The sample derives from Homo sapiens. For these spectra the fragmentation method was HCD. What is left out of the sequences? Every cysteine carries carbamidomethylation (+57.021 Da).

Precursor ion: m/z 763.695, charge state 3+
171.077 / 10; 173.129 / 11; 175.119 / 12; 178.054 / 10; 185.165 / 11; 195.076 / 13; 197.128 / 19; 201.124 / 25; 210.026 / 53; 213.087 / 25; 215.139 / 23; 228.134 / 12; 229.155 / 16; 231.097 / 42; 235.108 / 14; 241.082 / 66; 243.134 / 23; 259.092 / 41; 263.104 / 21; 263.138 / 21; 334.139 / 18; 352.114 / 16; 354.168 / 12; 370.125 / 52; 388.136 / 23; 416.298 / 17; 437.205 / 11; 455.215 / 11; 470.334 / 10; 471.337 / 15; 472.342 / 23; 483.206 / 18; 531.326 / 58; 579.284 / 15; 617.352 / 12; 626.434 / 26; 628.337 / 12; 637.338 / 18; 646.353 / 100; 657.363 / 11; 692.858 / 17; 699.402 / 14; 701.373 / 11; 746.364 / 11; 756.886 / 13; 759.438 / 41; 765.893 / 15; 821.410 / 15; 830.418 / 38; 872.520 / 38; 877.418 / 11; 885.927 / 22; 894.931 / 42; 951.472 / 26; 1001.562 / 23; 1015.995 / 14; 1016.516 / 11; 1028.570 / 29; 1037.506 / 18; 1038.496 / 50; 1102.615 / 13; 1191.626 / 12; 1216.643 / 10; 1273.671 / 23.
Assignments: 215.139 [internal EL-CO]; 231.097 [a2]; 241.082 [b2-H2O]; 243.134 [internal EL]; 259.092 [b2]; 370.125 [b3-H2O]; 388.136 [b3]; 416.298 [y3]; 483.206 [b4-H2O]; 531.326 [y4]; 628.337 [y5-H2O]; 637.338 [y11++]; 646.353 [y5]; 692.858 [y12-NH3++]; 701.373 [y12++]; 756.886 [y13-H2O++]; 759.438 [y6]; 765.893 [y13++]; 821.410 [y14-H2O++]; 830.418 [y14++]; 872.520 [y7]; 885.927 [y15-H2O++]; 894.931 [y15++]; 951.472 [y16++]; 1001.562 [y8]; 1015.995 [y17++]; 1102.615 [y9]; 1216.643 [y10]; 1273.671 [y11]
Likeliest peptide: EEELEEEQGNTELIN(+0.98)DRLK
How sure: confident, 99%
Other possibilities: none in contention
PTMs: deamidation on N15 | Elemental formula: C94H153N25O41 | Monoisotopic mass: 2288.0656 Da | Bond coverage: 15 of 18